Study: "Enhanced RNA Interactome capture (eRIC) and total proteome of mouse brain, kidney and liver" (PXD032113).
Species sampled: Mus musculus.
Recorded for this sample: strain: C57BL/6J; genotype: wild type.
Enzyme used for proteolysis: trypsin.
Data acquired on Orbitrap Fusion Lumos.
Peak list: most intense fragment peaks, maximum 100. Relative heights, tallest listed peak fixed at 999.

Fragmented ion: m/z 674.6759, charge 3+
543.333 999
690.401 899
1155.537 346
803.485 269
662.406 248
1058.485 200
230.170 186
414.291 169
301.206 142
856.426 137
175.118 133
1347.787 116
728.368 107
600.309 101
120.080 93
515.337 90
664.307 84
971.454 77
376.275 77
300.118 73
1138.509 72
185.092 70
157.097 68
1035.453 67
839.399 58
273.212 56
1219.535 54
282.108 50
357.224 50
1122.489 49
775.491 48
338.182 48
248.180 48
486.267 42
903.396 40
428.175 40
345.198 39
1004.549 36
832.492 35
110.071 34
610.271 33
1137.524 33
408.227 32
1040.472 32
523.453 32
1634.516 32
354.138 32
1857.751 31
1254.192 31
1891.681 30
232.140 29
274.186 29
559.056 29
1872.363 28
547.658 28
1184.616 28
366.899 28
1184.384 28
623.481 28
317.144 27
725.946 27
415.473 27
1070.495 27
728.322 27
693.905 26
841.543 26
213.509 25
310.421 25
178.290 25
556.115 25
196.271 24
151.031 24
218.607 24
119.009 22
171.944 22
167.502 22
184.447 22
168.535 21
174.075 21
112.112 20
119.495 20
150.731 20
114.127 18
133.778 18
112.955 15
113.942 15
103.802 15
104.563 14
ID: (+229.16)-ALEFIPSDQQNEM(+15.99)VR (99%)
Calculated monoisotopic mass: 2021.0091 Da
Precursor error: -1.6 ppm
Explained intensity: 75%
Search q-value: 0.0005
Peak labels:
120.08 → imm. F
157.10 → internal PS-CO
175.12 → y1
185.09 → internal PS
230.17 → cleaved tag
273.21 → a1
274.19 → y2
282.11 → internal PSD-H2O
300.12 → internal PSD
301.21 → b1
357.22 → y3-CH4SO
414.29 → b2
428.18 → internal PSDQ
486.27 → y4-CH4SO
515.34 → a3
543.33 → b3
600.31 → y5-CH4SO
610.27 → y10(2+)
662.41 → a4
664.31 → y5
690.40 → b4
728.37 → y6-CH4SO
775.49 → a5
803.49 → b5
856.43 → y7-CH4SO
903.40 → y7-NH3
971.45 → y8-CH4SO
1035.45 → y8
1058.49 → y9-CH4SO
1122.49 → y9
1155.54 → y10-CH4SO
1219.54 → y10